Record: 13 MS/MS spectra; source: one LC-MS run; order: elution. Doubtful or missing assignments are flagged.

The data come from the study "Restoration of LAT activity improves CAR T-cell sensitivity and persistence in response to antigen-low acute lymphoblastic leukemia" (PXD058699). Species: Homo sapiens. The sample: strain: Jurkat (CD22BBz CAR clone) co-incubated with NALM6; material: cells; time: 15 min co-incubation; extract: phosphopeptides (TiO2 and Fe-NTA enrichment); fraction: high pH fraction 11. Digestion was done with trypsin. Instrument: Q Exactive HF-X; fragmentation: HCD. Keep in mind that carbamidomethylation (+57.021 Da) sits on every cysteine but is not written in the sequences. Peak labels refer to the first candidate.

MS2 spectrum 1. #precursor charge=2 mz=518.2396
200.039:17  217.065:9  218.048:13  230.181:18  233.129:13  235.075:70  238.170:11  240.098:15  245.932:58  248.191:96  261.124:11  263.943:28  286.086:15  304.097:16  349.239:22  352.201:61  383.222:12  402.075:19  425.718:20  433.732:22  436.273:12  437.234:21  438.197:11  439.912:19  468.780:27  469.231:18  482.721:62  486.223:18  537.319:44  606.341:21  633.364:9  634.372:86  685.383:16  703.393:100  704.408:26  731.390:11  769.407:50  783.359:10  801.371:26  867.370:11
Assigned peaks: y2+ 238.170, y5+ 537.319, y7+ 867.370, y8++ 482.721, y6-H3PO4+ 606.341, y7-H3PO4+ 769.407, y8-H3PO4++ 433.732
Peptide: APYS(ph)PTTSK(+4)
ID confidence: leaning

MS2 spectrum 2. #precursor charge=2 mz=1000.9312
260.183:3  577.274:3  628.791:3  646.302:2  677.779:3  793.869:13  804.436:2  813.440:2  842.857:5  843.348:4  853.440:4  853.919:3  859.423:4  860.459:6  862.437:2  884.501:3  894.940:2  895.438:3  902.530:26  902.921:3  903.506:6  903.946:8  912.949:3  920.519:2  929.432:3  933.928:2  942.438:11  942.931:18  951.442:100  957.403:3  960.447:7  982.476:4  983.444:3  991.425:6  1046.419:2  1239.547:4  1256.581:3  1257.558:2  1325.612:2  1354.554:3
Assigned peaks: y5+ 577.274, y8+ 957.403, y13+ 1354.554, y13++ 677.779, y16++ 842.857, b6+ 646.302, b13+ 1256.581, b13++ 628.791, y8-H3PO4+ 859.423, y16-H3PO4++ 793.869, b13-NH3+ 1239.547, b14-H3PO4+ 1325.612, parent-H3PO4++ 951.442, parent-H2O++ 991.425
Peptide: SIDTQTPGGADRGS(ph)NNSSR at M+1
ID confidence: leaning
Next best: SIDTQTPGGADRGSNNS(ph)SR at M+1 - doubtful

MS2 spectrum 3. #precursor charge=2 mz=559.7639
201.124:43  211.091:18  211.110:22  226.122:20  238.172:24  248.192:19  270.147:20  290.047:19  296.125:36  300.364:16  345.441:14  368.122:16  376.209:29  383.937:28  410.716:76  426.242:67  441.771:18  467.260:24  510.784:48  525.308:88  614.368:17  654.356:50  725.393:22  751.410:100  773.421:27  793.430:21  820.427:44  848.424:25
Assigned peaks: y4+ 426.242, y5+ 525.308, y6+ 654.356, y7+ 751.410, y7++ 376.209, b2+ 201.124, b3+ 368.122, y8-H3PO4+ 820.427, y8-H3PO4++ 410.716, y9-H3PO4++ 467.260, b3-H3PO4+ 270.147, parent-H3PO4++ 510.784
Peptide: SIS(ph)PEVSASR(+6)
ID confidence: confident
Modifications: phosphorylation on S3 and a heavy SILAC label on R10
Elemental formula: C36[13C]6H74N13O20P
From protein: Little elongation complex subunit 1 (ICE1, Q9Y2F5)

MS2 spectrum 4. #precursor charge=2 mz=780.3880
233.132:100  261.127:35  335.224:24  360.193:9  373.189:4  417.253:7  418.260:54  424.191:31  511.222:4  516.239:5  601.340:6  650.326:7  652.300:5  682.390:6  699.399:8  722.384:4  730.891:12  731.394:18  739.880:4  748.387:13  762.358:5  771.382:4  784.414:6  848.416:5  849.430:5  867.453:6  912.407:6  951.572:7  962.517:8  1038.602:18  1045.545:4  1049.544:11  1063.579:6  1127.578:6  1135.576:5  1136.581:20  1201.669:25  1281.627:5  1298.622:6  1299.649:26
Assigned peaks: y3+ 335.224, y4+ 516.239, y8+ 962.517, y9+ 1049.544, y10+ 1136.581, y11+ 1299.649, y11++ 650.326, b2+ 261.127, b3+ 424.191, b4+ 511.222, b8+ 912.407, y4-H3PO4+ 418.260, y9-H3PO4+ 951.572, y10-H3PO4+ 1038.602, y11-H3PO4+ 1201.669, y11-H2O+ 1281.627, y11-H3PO4++ 601.340, b3-CH4SO+ 360.193, b8-CH4SO+ 848.416, b10-H3PO4+ 1127.578, a2+ 233.132, parent-H3PO4++ 731.394, parent-CH4SO++ 748.387, parent-H2O++ 771.382
Peptide: M(ox)IYSSSNLK(+4)T(ph)PSK(+4)
ID confidence: fairly confident
Modifications: oxidation on M1, a SILAC label on K9, phosphorylation on T10 and a SILAC label on K13
Elemental formula: C63H99[2H]8N16O25PS
From protein: RNA-binding protein 27 (RBM27, Q9P2N5)

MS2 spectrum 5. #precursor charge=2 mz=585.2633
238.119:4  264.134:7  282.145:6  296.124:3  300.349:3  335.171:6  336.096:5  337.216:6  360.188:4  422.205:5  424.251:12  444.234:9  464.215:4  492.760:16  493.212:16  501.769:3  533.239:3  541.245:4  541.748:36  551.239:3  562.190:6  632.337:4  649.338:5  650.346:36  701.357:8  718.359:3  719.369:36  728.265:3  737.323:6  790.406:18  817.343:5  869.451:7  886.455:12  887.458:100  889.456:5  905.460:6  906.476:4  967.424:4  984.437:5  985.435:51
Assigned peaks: y2+ 337.216, y3+ 424.251, y5+ 650.346, y6+ 817.343, y8+ 985.435, y9++ 541.748, b3+ 282.145, y5-H2O+ 632.337, y6-H3PO4+ 719.369, y6-H3PO4++ 360.188, y7-H3PO4+ 790.406, y8-H3PO4+ 887.458, y8-H2O+ 967.424, y8-H3PO4++ 444.234, y9-H3PO4++ 492.760, y9-NH3++ 533.239, b3-H2O+ 264.134, b4-H2O+ 335.171, b5-H3PO4+ 422.205, b7-H2O+ 728.265, PAS(ph) internal 336.096, PAS(ph)PE internal 562.190
Peptide: SPPAS(ph)PESWK(+4)
ID confidence: confident
Modifications: phosphorylation on S5 and a SILAC label on K10
Elemental formula: C49H69[2H]4N12O19P
From protein: Chromosome alignment-maintaining phosphoprotein 1 (CHAMP1, Q96JM3)

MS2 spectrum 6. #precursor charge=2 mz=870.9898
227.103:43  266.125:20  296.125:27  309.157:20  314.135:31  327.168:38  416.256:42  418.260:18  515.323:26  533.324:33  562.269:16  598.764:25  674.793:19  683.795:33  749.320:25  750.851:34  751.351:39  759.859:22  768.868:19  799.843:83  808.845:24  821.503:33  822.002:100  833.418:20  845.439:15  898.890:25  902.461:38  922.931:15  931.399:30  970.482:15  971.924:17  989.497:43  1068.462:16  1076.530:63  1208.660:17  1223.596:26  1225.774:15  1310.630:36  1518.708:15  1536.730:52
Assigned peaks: nothing assigned
Peptide: unassigned

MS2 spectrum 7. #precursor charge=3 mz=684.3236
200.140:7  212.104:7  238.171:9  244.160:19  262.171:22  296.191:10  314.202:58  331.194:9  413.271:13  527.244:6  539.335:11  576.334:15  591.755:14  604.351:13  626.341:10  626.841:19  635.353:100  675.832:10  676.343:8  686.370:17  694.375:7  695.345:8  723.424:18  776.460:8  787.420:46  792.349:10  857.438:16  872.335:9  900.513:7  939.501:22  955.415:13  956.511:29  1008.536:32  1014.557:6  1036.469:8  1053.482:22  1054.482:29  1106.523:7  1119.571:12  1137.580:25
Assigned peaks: y2+ 238.171, y5+ 539.335, y6+ 686.370, y7+ 787.420, y9+ 1014.557, b2+ 262.171, y7-CH4SO+ 723.424, y14-H2O++ 792.349, b2-H2O+ 244.160, b10-H3PO4+ 1053.482, b10-H3PO4++ 527.244, b10-H3PO4+ isotope 1054.482
Peptide: K(+4)ETSFGS(ph)SENITM(ox)TSLSK(+4)
ID confidence: doubtful
Next best: K(+4)ETS(ph)FGSSENITM(ox)TSLSK(+4) - doubtful; K(+4)ETSFGSS(ph)ENITM(ox)TSLSK(+4) - doubtful; K(+4)ET(ph)SFGSSENITM(ox)TSLSK(+4) - doubtful
From protein: Synergin gamma (SYNRG, Q9UMZ2)

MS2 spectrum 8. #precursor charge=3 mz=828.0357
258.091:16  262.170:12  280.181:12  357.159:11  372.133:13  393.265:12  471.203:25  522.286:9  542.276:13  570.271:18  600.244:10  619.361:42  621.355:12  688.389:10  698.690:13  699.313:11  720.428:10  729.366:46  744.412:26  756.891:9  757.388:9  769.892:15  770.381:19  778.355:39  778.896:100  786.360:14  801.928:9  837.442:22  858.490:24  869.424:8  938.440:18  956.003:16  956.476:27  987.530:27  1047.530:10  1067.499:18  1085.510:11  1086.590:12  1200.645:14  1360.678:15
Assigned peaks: y4+ 522.286, y5+ 621.355, y6+ 720.428, y12++ 744.412, y13++ 801.928, y14++ 837.442, y2-NH3+ 262.170
Peptide: SSGS(ph)GSS(ph)VADER(+6)VDYVVVDQQK(+4)
ID confidence: doubtful
Next best: SS(ph)GSGS(ph)SVADER(+6)VDYVVVDQQK(+4) - doubtful; S(ph)SGSGS(ph)SVADER(+6)VDYVVVDQQK(+4) - doubtful; S(ph)SGSGSS(ph)VADER(+6)VDYVVVDQQK(+4) - doubtful

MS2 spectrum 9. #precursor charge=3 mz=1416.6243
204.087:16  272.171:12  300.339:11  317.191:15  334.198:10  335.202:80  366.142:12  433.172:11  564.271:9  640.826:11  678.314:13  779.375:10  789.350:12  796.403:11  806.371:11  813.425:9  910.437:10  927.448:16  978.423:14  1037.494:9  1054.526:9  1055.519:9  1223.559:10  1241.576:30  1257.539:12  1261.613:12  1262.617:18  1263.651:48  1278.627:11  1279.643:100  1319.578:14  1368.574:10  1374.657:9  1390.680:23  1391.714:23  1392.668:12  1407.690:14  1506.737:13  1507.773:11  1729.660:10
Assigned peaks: y8+ 1054.526, y10+ 1279.643, y11+ 1407.690, b5+ 564.271, b6+ 678.314, b7+ 806.371, b9+ 978.423, b11+ 1241.576, y8-NH3+ 1037.494, y10-H2O+ 1261.613, y10-NH3+ 1262.617, y11-NH3+ 1390.680, b4-H2O+ 433.172, b7-NH3+ 789.350, b11-H2O+ 1223.559
Peptide: YGTELNQGDMK(+4)PPSYDS(ph)DEGNETEVQPQQNSQLM(ox)WK(+4)
ID confidence: doubtful
Next best: YGTELNQGDMK(+4)PPS(ph)YDSDEGNETEVQPQQNSQLM(ox)WK(+4) - doubtful; YGTELNQGDMK(+4)PPSYDSDEGNET(ph)EVQPQQNSQLM(ox)WK(+4) - doubtful; YGTELNQGDMK(+4)PPSY(ph)DSDEGNETEVQPQQNSQLM(ox)WK(+4) - doubtful

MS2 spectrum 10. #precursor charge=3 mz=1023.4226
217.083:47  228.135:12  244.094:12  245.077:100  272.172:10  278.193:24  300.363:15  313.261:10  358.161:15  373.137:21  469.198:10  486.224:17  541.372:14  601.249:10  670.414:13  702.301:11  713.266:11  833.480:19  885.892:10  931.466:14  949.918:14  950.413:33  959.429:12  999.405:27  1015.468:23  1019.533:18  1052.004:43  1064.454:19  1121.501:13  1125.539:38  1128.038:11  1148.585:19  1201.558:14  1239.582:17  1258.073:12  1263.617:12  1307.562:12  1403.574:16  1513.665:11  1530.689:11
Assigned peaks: y2+ 313.261, y4+ 541.372, y5+ 670.414, y6+ 833.480, y8+ 1019.533, y9+ 1148.585, y10+ 1263.617, b2+ 245.077, b3+ 358.161, b5+ 601.249, y17-H3PO4++ 1064.454, y22-H2O++ 1403.574, b6-NH3+ 713.266, a2+ 217.083, LN internal 228.135, NE internal 244.094, NEE internal 373.137, ELNE internal 486.224
Peptide: DELNEELIQEES(ph)S(ph)EDEGEYEEVR(+6)K(+4)
ID confidence: fairly confident
Modifications: phosphorylation on S12, phosphorylation on S13, a heavy SILAC label on R23 and a SILAC label on K24
Elemental formula: C113[13C]6H182[2H]4N30O60P2
From protein: Ribosome quality control complex subunit NEMF (NEMF, O60524)

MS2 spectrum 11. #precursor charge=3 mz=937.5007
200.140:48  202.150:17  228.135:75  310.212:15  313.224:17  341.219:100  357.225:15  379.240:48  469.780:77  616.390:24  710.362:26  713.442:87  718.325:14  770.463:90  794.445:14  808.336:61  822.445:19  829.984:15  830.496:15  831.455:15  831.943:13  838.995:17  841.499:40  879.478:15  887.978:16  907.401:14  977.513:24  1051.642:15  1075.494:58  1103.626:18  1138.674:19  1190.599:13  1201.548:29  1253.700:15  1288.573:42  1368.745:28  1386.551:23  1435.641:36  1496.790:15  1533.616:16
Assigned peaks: y5+ 616.390, y6+ 713.442, y6++ 357.225, y7+ 770.463, y8+ 841.499, y9++ 469.780, y10+ 1051.642, y11+ 1138.674, y12+ 1253.700, y14+ 1496.790, b2-H3PO4+ 202.150, b7-H3PO4+ 794.445, b15-H3PO4++ 831.455, b16-H3PO4++ 887.978, VPI internal 310.212, VIQ internal 341.219
Peptide: S(ph)K(+4)S(ph)PPK(+4)VPIVIQDDSLPAGPPPQIR(+6)
ID confidence: confident
Modifications: phosphorylation on S1, a SILAC label on K2, phosphorylation on S3, a SILAC label on K6 and a heavy SILAC label on R25
Elemental formula: C113[13C]6H192[2H]8N32O41P2
From protein: SUZ RNA-binding domain-containing (SZRD1, Q7Z422)

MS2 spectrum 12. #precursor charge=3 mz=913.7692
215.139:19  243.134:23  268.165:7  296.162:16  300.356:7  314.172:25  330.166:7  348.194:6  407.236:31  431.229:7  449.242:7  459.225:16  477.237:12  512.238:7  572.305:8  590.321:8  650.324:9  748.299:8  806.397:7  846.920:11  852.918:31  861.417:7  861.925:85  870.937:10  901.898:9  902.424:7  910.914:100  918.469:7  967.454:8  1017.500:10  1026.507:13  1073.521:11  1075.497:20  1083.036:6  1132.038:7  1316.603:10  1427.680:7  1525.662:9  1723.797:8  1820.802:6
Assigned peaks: y3+ 407.236, y6+ 748.299, y13+ 1525.662, y16+ 1820.802, y16++ 910.914, y17++ 967.454, y19++ 1075.497, y20++ 1132.038, b2+ 243.134, b3+ 314.172, b4+ 477.237, b5+ 590.321, b7+ 806.397, y6-H3PO4+ 650.324, y13-H3PO4+ 1427.680, y16-H3PO4++ 861.925, y16-H2O++ 901.898, y17-H3PO4++ 918.469, y19-H3PO4++ 1026.507, y20-H3PO4++ 1083.036, b3-H2O+ 296.162, b4-H2O+ 459.225, b5-H2O+ 572.305, a2+ 215.139, a4+ 449.242, LSE internal 330.166, LAY internal 348.194
Peptide: ELAYLSELPPTPLHVSEDSSS(ph)PER(+6)
ID confidence: tentative
Next best: ELAYLSELPPTPLHVSEDS(ph)SSPER(+6) - doubtful; ELAYLSELPPTPLHVSEDSS(ph)SPER(+6) - doubtful
From protein: NAD-dependent protein deacetylase sirtuin-1 (SIRT1, Q96EB6)

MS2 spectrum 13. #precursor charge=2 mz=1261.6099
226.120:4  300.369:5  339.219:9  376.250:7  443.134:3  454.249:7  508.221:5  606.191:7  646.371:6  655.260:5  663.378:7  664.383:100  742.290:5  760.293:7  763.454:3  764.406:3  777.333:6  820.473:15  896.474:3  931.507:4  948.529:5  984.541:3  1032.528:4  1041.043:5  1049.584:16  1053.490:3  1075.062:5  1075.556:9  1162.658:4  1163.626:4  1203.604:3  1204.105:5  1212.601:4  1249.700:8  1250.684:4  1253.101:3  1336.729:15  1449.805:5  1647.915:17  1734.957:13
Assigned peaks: y3+ 339.219, y4+ 454.249, y6+ 664.383, y7+ 763.454, y8+ 820.473, y9+ 948.529, y10+ 1049.584, y11+ 1162.658, y12+ 1249.700, y13+ 1336.729, y14+ 1449.805, y16+ 1647.915, y17+ 1734.957, b3+ 443.134, y6-H2O+ 646.371, y9-NH3+ 931.507, y21-H3PO4++ 1075.062, b7-H3PO4+ 777.333, parent-H3PO4++ 1212.601, parent-NH3++ 1253.101, y21-H3PO4++ isotope 1075.556
Peptide: QFS(ph)PTM(ox)SPTLSSITQGVPLDTSK(+4)
ID confidence: confident
Modifications: phosphorylation on S3, oxidation on M6 and a SILAC label on K23
Elemental formula: C105H169[2H]4N26O41PS
From protein: CREB-regulated transcription coactivator 2 (CRTC2, Q53ET0)